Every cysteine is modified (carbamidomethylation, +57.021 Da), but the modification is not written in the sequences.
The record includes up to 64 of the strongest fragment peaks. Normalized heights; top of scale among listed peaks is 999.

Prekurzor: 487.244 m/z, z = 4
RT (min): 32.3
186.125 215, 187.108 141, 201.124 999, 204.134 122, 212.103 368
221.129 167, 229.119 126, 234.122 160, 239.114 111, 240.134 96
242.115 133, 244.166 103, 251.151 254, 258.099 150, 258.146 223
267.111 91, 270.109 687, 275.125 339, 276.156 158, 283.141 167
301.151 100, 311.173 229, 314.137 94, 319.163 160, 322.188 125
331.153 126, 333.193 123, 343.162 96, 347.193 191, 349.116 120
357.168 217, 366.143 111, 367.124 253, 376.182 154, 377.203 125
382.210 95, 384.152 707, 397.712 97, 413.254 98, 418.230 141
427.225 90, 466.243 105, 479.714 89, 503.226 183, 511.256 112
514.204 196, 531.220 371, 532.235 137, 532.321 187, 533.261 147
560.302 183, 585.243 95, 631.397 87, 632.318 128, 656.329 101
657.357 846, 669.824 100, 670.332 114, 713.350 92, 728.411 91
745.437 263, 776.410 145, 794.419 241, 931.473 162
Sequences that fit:
#1 [Delta:H(2)C(2)]-DQNFAGATAIHHPNVAEK [highly likely, 90%]
Modifications: an acetaldehyde adduct on the N-terminus; Bonds covered: 9 of 17; Taxon: Lysobacter enzymogenes; Observed mass: 1944.947 Da
Peak identities: y2+ = 276.156; y3+ = 347.193; y5+ = 560.302; y6+ = 657.357; y7+ = 794.419; y7++ = 397.712; y8+ = 931.473; y8++ = 466.243; b2+ = 270.109; b3+ = 384.152; b4+ = 531.220; y2-H2O+ = 258.146; y7-H2O+ = 776.410; b3-H2O+ = 366.143; b3-NH3+ = 367.124; a2+ = 242.115; a4+ = 503.226; int(AGAT) = 301.151; int(PNV) = 311.173; int(AIH) = 322.188; int(PNVA) = 382.210; int(PNVAE) = 511.256

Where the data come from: The digest was prepared with trypsin. MS instrument: Q Exactive | fragmentation: HCD.